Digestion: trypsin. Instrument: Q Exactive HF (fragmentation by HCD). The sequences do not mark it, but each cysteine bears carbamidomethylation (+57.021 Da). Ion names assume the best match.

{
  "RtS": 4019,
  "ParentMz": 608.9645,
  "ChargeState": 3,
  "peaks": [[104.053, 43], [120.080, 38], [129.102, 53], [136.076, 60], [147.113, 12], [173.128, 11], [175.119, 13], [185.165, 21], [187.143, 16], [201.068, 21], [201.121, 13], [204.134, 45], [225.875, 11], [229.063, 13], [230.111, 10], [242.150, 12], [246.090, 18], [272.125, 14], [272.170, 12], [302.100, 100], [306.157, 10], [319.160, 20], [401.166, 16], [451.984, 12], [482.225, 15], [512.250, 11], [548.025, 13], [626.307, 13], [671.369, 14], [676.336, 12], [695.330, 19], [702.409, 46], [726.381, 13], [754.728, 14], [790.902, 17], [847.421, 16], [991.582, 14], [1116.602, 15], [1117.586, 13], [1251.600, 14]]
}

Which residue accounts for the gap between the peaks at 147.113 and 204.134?
Gap of 57.021 observed, consistent with residue mass 57.021 for glycine (G).

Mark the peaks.
Y immonium = 136.076, y1-H2O = 129.102, y2 = 204.134, M immonium = 104.053, y3 = 319.160, y6 = 695.330, b2 = 246.090, y15(2+) = 847.421, y4 = 482.225, y11 = 1251.600, b2-NH3 = 229.063, y13(2+) = 726.381, y11(2+) = 626.307, y1 = 147.113, y9(2+) = 512.250

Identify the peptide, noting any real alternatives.
MNQTVLDKAENVYDGK
Confidence in the match: 99%

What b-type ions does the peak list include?
b2.

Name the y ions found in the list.
y1, y2, y3, y4, y6, y9, y11, y13 and y15.

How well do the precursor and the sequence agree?
By calculation the m/z is 608.9647, which means an error of -0.4 ppm.